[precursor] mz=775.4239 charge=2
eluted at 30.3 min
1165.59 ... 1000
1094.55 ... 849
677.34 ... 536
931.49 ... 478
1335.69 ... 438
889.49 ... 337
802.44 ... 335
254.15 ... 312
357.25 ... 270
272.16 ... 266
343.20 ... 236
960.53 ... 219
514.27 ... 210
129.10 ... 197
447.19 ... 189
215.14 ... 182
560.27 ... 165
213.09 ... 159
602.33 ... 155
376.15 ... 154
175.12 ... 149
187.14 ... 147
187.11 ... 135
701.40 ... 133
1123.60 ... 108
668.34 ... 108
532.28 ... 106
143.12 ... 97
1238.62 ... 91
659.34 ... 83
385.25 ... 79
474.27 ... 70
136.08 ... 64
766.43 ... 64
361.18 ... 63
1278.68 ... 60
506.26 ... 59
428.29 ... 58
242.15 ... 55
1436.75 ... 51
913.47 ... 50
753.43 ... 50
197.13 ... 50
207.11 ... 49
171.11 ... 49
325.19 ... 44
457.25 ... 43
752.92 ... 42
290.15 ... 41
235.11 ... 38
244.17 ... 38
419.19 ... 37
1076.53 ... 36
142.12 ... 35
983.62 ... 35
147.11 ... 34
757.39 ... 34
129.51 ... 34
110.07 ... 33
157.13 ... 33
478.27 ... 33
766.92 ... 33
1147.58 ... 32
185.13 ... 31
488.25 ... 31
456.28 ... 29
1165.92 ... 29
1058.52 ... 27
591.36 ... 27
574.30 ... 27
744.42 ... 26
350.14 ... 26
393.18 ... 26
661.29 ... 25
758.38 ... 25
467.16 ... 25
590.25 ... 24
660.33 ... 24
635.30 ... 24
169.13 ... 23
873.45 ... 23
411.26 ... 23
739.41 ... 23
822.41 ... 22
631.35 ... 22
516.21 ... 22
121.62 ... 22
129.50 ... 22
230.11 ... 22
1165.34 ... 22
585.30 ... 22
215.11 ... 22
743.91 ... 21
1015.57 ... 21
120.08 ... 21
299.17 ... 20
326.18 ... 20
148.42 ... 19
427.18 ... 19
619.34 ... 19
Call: ITGIAYETVQLADR
Estimated confidence: very likely, 90%
Chemical formula: C68H112N18O23 | Calculated mass: 1548.8148 Da | Precursor mass error: +11.9 ppm | Share of listed intensity explained: 60% | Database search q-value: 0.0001 | Source protein: Alanine dehydrogenase (ald, Q6LX40) | Organism: Methanococcus maripaludis | Stretches of unproven order: none
Peaks accounted for:
imm. Y 136.08
internal GI-CO 143.12
internal IA-CO 157.13
internal GI 171.11
y1 175.12
internal IA 185.13
a2 187.14
b2-H2O 197.13
internal AY-CO 207.11
b2 215.14
internal AY 235.11
internal QL 242.15
a3 244.17
b3-H2O 254.15
b3 272.16
y2 290.15
internal TGIA 343.20
a4 357.25
y3 361.18
b4 385.25
a5 428.29
b5 456.28
y4 474.27
y5-NH3 585.30
y5 602.33
y12-H2O 2+ 659.34
y6 701.40
y7 802.44
y8-H2O 913.47
y8 931.49
y9-H2O 1076.53
y9 1094.55
y10-H2O 1147.58
y10 1165.59
y11 1278.68
y12 1335.69
y13 1436.75
Probably mixed in: DVPDYALVYGNPAR (2+, m/z 775.39): b4 427.18, y4 457.25, y5 514.27, b5 590.25, y6 677.34, y8 889.49, y9 960.53, y10 1123.60, y11 1238.62

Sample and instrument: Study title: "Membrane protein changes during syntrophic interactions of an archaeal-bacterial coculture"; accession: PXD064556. Organisms in this study: Nitratidesulfovibrio vulgaris str. Hildenborough and Methanococcus maripaludis S2. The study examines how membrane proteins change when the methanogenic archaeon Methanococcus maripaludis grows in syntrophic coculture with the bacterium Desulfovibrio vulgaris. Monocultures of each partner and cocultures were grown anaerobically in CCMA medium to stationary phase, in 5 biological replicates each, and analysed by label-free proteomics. The digest was prepared with trypsin. Acquired on Orbitrap Exploris 480 with HCD.